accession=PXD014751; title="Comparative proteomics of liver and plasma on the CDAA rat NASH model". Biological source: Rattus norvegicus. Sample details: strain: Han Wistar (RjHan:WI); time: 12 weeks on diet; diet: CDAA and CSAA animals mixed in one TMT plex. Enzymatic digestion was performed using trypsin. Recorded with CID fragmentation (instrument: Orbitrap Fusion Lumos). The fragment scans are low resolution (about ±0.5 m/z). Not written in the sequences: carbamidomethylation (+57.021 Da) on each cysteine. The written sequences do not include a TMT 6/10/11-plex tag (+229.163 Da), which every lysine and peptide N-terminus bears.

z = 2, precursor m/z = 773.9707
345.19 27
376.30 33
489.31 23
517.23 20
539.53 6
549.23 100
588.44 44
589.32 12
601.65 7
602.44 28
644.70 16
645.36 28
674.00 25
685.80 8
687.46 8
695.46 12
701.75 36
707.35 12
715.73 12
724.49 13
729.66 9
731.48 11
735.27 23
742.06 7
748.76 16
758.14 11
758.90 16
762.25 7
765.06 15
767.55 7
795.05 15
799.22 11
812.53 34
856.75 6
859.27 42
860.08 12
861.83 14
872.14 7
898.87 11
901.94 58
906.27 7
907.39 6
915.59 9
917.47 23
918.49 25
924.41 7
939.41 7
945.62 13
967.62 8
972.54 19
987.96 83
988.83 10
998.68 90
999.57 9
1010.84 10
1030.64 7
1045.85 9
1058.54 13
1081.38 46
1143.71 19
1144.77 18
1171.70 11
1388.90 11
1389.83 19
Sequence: GFDWPLLIK
ID confidence: 99%
Modified residues: only the fixed ones | Formula: C71[13C]8H121N13[15N]2O16 | Calculated monoisotopic mass: 1545.9325 Da | Error: -3.6 ppm | Matched intensity: 33% | Cleavages seen: 5 of 8 | Protein match: Beta-glucuronidase (Gusb, P06760) | Precursor neutral mass: 1545.927 Da
What each peak is:
  376.30 y1
  489.31 y2
  549.23 b3
  602.44 y3
  707.35 a4
  735.27 b4
  765.06 prec-H2O++
  812.53 y5
  917.47 a6
  998.68 y6
  999.57 y6 iso1
  1030.64 a7
  1058.54 b7
  1171.70 b8